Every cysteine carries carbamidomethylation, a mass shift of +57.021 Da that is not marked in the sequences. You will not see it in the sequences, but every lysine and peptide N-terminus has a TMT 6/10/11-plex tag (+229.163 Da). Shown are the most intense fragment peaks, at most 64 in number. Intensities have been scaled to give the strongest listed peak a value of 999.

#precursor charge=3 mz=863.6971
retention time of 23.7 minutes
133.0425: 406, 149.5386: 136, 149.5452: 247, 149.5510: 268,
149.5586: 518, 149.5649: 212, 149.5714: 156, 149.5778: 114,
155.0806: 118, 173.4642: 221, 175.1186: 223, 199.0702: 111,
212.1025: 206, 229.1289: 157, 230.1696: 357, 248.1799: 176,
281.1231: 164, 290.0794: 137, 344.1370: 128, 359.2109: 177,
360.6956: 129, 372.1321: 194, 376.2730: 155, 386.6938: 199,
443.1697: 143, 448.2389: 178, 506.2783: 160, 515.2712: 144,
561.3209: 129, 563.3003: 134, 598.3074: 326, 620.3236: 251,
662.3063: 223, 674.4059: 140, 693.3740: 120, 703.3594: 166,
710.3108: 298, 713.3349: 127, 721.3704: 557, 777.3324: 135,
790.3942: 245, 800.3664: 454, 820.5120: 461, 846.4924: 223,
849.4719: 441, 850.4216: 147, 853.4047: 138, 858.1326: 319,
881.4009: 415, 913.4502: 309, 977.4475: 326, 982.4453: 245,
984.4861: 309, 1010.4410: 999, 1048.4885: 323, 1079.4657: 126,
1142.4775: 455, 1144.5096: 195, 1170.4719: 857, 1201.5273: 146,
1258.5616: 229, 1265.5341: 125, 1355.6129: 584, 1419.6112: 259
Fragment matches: 1010.4410 [b7] | 1170.4719 [b8] | 1355.6129 [y13-CH4SO] | 721.3704 [b5] | 1142.4775 [a8] | 800.3664 [y7-CH4SO] | 881.4009 [b6] | 133.0425 [imm. C(cam)] | 230.1696 [whole tag] | 977.4475 [y8] | 598.3074 [y5-CH4SO] | 1048.4885 [y9] | 984.4861 [y9-CH4SO] | 913.4502 [y8-CH4SO] | 710.3108 [y13(2+)] | 1419.6112 [y13] | 620.3236 [b4] | 982.4453 [a7] | 1258.5616 [y12-CH4SO] | 662.3063 [y5] | 175.1186 [y1] | 212.1025 [int PGG] | 372.1321 [int CPGG] | 359.2109 [b1] | 703.3594 [b5-H2O] | 506.2783 [b2] | 515.2712 [y4] | 443.1697 [int PGGCA] | 853.4047 [a6] | 777.3324 [y6] | 563.3003 [b3] | 713.3349 [y6-CH4SO] | 1265.5341 [y11] | 693.3740 [a5]
ID: EFGGTCECPGGCALSDM(+15.99)GPWR
Confidence: high
Modifications: oxidation on M17
Elemental formula: C104[13C]4H162N29[15N]O36S4
Calculated mass: 2588.0755 Da
Mass error: -2.3 ppm
Cleavages seen: 15 of 20
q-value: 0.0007
Protein: CRAL-TRIO domain-containing protein (CTHT_0016350, G0S286)
Protein positions: 269-289
Taxon: Chaetomium thermophilum
Precursor neutral mass: 2588.069 Da
Residues the ladder does not order: P9-G10, G11-C12, L14-S15, G18-W20

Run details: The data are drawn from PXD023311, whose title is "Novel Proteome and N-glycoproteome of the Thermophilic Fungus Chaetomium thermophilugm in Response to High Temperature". The origin of the sample is Thermochaetoides thermophila. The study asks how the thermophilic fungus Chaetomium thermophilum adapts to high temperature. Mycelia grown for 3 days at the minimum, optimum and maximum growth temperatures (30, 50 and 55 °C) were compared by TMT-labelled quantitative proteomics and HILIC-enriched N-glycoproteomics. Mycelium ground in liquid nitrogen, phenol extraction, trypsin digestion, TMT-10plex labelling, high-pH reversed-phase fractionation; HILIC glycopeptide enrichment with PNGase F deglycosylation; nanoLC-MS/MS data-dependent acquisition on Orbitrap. Recorded for this sample: strain: CGMCC 3.17990; material: mycelium; medium: CCM medium; time: 3 days growth; temperature: 30, 50 and 55 °C mixed in one TMT set; fraction: 11. enzyme=trypsin. Instrument used: Q Exactive Plus. Fragmentation used: HCD.